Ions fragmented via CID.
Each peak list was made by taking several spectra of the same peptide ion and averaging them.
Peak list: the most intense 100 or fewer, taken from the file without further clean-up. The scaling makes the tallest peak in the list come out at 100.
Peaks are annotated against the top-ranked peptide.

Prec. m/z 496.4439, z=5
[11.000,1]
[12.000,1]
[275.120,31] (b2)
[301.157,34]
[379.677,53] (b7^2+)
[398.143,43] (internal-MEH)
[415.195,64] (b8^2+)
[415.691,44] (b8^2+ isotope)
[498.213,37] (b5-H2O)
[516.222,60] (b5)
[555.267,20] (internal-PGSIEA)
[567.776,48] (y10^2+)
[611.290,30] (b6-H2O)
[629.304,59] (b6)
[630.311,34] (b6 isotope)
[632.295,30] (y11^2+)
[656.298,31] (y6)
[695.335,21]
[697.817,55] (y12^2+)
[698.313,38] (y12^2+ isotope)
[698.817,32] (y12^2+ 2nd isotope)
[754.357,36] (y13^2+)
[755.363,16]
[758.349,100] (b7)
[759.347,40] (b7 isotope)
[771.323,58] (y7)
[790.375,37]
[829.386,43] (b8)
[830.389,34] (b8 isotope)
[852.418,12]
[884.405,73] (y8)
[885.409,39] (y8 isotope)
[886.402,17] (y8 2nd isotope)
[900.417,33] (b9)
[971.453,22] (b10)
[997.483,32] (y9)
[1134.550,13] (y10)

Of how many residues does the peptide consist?
The peptide has 23 residues.

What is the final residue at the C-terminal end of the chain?
K, that is, lysine.

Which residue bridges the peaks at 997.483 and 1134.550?
The distance between the peaks is 137.067, which fits the residue mass of histidine (H), 137.059.

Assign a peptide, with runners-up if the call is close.
HHPGSIEAAAIMEHILDGSSFMK (99%)

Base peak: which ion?
mz=758.349; ion=b7; description=the first 7 residues (HHPGSIE), charge 1+

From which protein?
Phenylalanine/tyrosine ammonia-lyase (PAL1, Q8VXG7), residues 297 to 319.

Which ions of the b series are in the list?
b2, b5, b6, b7, b8, b9 and b10.